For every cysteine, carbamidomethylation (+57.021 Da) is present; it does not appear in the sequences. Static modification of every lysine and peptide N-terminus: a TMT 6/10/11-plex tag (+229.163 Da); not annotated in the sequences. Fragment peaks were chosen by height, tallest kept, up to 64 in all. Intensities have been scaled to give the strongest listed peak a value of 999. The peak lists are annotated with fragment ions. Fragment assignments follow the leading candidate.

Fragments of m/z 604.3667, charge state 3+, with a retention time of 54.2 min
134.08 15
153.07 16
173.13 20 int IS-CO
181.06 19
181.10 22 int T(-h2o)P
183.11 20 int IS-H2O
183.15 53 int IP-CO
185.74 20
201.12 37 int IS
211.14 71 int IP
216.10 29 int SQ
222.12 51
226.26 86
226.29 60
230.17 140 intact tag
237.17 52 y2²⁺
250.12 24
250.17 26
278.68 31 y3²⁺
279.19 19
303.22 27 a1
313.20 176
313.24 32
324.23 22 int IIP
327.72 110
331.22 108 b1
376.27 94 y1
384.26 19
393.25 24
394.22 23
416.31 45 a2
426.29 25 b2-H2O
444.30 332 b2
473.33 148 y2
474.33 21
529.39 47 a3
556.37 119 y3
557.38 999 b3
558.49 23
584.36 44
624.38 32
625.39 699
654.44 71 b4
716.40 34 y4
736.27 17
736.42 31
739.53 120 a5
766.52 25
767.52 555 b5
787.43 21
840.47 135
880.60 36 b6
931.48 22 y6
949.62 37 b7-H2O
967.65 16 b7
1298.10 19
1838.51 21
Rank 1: TIIPLISQCT(-h2o)PK, strong, 90%
Molecular formula: C77[13C]8H145N17[15N]2O21S | Calculated mass: 1810.0792 Da | Precursor error: -0.5 ppm | Backbone bonds with an ion: 11 of 11 | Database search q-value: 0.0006 | Taxon: Homo sapiens | Precursor neutral mass: 1810.078 Da

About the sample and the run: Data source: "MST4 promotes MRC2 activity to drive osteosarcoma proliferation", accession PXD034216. The sample comes from Homo sapiens. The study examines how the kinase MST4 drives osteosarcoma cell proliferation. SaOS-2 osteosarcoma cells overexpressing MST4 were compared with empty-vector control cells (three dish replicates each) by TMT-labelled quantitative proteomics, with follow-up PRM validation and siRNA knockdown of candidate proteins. Sample conditions: strain: SaOS-2; material: osteosarcoma cells; tmt mix: MST4 overexpression and empty vector control, three replicates each. Enzyme: trypsin. Which instrument and fragmentation? Orbitrap Fusion and HCD.